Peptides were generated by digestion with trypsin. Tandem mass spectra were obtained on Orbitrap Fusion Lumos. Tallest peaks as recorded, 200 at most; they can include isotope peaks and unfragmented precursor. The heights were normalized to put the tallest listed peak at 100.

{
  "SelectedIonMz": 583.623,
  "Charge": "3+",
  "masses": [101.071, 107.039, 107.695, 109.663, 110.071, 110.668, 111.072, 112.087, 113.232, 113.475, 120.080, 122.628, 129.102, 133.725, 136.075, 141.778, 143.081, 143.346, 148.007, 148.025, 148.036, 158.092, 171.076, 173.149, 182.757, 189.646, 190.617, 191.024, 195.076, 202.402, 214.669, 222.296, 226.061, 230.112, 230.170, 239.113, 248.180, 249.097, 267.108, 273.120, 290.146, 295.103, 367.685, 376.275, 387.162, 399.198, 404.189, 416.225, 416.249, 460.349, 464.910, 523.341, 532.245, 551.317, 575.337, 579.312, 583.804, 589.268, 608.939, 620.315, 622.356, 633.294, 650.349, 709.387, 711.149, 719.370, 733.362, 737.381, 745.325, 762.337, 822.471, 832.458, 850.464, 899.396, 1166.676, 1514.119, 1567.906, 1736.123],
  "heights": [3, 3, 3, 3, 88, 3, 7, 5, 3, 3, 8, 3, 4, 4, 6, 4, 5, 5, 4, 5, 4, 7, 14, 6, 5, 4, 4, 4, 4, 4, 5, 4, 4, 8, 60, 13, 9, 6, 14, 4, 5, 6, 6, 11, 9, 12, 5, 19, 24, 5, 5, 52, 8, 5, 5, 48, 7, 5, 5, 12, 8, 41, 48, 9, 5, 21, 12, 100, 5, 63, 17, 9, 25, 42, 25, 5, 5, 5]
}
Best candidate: (+229.16)-WYASIHETQNDR (firm, 99%)
Molecular formula: C74[13C]4H114N21[15N]O24; Monoisotopic mass: 1747.8481 Da; Bond coverage: 10 of 11; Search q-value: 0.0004; Neutral mass: 1747.847 Da
Annotation: 101.07 immonium Q, 110.07 immonium H, 112.09 immonium R-NH3, 136.08 immonium Y, 158.09 y1-NH3, 230.11 internal TQ, 230.17 tag ion, 239.11 internal HE-CO, 249.10 internal HE-H2O, 267.11 internal HE, 273.12 y2-NH3, 290.15 y2, 387.16 y3-NH3, 404.19 y3, 416.25 b1, 532.25 y4, 551.32 a2, 579.31 b2, 622.36 a3, 633.29 y5, 650.35 b3, 709.39 a4, 719.37 b4-H2O, 737.38 b4, 762.34 y6, 822.47 a5, 832.46 b5-H2O, 850.46 b5, 899.40 y7